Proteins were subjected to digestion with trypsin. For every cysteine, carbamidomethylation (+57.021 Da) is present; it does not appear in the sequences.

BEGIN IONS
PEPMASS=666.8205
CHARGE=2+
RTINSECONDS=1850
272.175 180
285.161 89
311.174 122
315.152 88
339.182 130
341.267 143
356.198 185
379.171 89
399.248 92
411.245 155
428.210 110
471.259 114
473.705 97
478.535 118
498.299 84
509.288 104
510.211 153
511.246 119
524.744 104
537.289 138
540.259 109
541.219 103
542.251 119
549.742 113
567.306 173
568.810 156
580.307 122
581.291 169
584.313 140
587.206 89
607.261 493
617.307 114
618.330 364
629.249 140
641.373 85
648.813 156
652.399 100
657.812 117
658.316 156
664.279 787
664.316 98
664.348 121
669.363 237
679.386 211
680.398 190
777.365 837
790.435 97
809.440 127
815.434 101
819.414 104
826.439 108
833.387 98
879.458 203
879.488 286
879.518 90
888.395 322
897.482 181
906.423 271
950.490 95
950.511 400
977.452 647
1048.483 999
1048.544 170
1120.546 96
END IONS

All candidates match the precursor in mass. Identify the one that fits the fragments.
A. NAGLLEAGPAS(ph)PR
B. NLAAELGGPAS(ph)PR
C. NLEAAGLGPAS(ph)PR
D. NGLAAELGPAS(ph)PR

(D)
Match counts for b and y ions: 7 for A, 5 for B, 7 for C and 13 for D.

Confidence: firm
Matched peaks: {"272.175": "y2", "285.161": "b3", "356.198": "b4", "509.288": "y5-H3PO4", "510.211": "y4", "524.744": "y10 2+", "581.291": "y11 2+", "607.261": "y5", "657.812": "p-H2O 2+", "658.316": "p-NH3 2+", "664.279": "y6", "669.363": "b7", "679.386": "y7-H3PO4", "777.365": "y7", "879.458": "y9-H3PO4", "888.395": "y8-H2O", "906.423": "y8", "950.511": "y10-H3PO4", "977.452": "y9", "1048.483": "y10"}